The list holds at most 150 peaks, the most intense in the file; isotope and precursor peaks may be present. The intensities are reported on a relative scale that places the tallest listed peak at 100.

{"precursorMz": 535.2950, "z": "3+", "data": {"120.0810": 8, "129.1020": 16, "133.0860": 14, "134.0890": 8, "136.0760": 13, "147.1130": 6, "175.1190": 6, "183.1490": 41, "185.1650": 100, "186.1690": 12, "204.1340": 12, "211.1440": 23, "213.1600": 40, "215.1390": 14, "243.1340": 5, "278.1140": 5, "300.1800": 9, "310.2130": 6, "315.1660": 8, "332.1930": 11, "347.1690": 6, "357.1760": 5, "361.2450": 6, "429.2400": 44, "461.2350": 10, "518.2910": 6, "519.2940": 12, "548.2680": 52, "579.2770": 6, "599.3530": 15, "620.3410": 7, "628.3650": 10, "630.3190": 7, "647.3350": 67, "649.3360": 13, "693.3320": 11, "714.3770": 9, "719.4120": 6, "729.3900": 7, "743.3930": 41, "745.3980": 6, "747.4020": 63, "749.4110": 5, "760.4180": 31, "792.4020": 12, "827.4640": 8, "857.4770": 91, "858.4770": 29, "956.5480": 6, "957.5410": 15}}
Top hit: KYNLEVPLVSEQGK, 99%
PTMs: none; Monoisotopic mass: 1602.8617 Da; Precursor mass error: +0.9 ppm; Intensity explained: 83%; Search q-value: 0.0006; Precursor neutral mass: 1602.863 Da; Order not shown by the fragments: K1-L4
Peak identities: 129.1020 (y1-H2O), 136.0760 (imm. Y), 147.1130 (y1), 183.1490 (int(PL-CO)), 185.1650 (int(LV-CO)), 186.1690 (int(LV-CO) iso1), 204.1340 (y2), 211.1440 (int(PL)), 213.1600 (int(LV)), 215.1390 (int(LE-CO)), 243.1340 (int(LE)), 278.1140 (int(YN)), 310.2130 (int(VPL)), 315.1660 (y3-NH3), 332.1930 (y3), 357.1760 (int(NLE)), 429.2400 (y8++), 461.2350 (y4), 519.2940 (b4), 548.2680 (y5), 630.3190 (b5-H2O), 647.3350 (y6), 719.4120 (a6), 729.3900 (b13++), 743.3930 (y7-NH3), 747.4020 (b6), 760.4180 (y7), 857.4770 (y8), 858.4770 (y8 iso1), 956.5480 (y9), 957.5410 (b8)

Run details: Origin (species): Mus musculus. The sample: material: brain. The protease used was trypsin. Acquired on Q Exactive.